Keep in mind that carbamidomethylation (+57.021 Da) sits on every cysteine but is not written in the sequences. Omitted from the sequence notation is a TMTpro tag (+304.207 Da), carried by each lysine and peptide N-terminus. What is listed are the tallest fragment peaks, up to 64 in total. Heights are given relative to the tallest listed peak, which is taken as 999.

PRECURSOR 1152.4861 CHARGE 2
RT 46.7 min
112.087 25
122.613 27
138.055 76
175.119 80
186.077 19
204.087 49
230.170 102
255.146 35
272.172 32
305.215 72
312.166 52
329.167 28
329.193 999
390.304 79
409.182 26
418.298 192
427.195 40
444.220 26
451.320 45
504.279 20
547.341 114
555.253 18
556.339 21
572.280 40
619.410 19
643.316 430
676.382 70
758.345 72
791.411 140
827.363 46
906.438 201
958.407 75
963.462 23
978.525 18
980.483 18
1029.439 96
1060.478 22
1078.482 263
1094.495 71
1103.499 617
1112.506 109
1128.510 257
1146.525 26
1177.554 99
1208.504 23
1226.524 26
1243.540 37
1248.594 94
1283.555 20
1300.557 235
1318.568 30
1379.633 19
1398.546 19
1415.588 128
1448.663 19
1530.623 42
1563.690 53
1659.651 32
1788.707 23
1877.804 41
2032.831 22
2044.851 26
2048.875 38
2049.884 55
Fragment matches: y(1) = 175.12, y(2) = 272.17, y(3) = 329.19, y(4) = 444.22, y(5) = 572.28, y(6) = 643.32, y(7) = 758.35, y(13) = 1398.55, b(1) = 418.30, b(2) = 547.34, b(3) = 676.38, b(4) = 791.41, b(5) = 906.44, b(6) = 963.46, b(7) = 1078.48, b(8) = 1177.55, b(9) = 1248.59, b(10) = 1379.63, y(2)-NH3 = 255.15, y(3)-NH3 = 312.17, y(4)-NH3 = 427.20, y(5)-NH3 = 555.25, y(8)-H3PO4 = 827.36, y(9)-H3PO4 = 958.41, y(10)-H3PO4 = 1029.44, y(11)-H3PO4 = 1128.51, y(12)-H3PO4 = 1243.54, y(13)-H3PO4 = 1300.56, y(14)-H3PO4 = 1415.59, y(15)-H3PO4 = 1530.62, y(16)-H3PO4 = 1659.65, y(17)-H3PO4 = 1788.71, b(7)-H2O = 1060.48, b(11)-H3PO4 = 1448.66, b(12)-H3PO4 = 1563.69, b(15)-H3PO4 = 1877.80, a(1) = 390.30, precursor-H3PO4 2+ = 1103.50, imm(R-NH3) = 112.09, cleaved tag = 305.22
Match: LEEDDGDVAMS(ph)DAQDGPR 99%
PTMs: phosphorylation on S11 | Precursor error: -0.4 ppm | Bond coverage: 17 of 17 | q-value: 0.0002 | From protein: Nuclear RNA export factor 1 (NXF1, Q9UBU9) | Position in protein: 52-69 | Species: Homo sapiens | Stretches of unproven order: none

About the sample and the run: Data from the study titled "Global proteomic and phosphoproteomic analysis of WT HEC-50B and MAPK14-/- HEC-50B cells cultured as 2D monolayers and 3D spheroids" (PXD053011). Derived from Homo sapiens. The sample: strain: HEC-50B; material: cells; time: 12 days culture; extract: phosphopeptides (Fe-NTA enrichment); mixed conditions: wild type and MAPK14 knockout, 2D monolayer and 3D spheroid; fraction: 1. The sample was digested using trypsin. Recorded with HCD fragmentation (instrument: Orbitrap Exploris 480).